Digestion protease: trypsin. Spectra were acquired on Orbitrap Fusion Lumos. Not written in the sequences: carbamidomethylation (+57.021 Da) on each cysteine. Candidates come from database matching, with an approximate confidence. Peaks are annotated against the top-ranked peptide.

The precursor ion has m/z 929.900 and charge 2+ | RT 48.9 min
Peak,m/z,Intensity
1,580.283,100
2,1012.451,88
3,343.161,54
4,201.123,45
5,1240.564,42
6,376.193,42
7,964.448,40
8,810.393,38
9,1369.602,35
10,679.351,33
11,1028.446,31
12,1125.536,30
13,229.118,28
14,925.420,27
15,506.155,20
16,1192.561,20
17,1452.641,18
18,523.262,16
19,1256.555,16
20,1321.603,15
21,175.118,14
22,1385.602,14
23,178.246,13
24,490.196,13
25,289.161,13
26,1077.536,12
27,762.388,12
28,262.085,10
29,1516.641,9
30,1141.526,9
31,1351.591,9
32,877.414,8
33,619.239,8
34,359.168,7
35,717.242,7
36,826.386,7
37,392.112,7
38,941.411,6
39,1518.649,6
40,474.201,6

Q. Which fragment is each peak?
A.
mz,ion
580.283,y5
1012.451,y9
343.161,b3
201.123,a2
1240.564,y11
376.193,y3
810.393,y7
1369.602,y12
679.351,y6
1125.536,y10
229.118,b2
925.420,y8
506.155,NM[+15.9949]ED internal
1452.641,y13-CH4SO
523.262,y4
175.118,y1
490.196,b4
289.161,y2
262.085,NM[+15.9949] internal
1516.641,y13
1351.591,y12-H2O
619.239,b5
359.168,y3-NH3
717.242,b6-NH3
392.112,M[+15.9949]ED internal

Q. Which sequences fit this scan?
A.
1. DLNM[+15.9949]EDISDMVGFSNR (prob. 0.99)

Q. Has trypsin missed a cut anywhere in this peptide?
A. The peptide contains none.

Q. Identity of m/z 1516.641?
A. It is y13 at m/z 1516.641: the last 13 residues (MEDISDMVGFSNR), charge 1+.

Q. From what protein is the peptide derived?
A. AraC family transcriptional regulator (CTI16_03365, A0A246ETV5), residues 98 to 113; it is shared, with other genes numbering 9.

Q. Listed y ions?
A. y1, y2, y3, y4, y5, y6, y7, y8, y9, y10, y11, y12 and y13.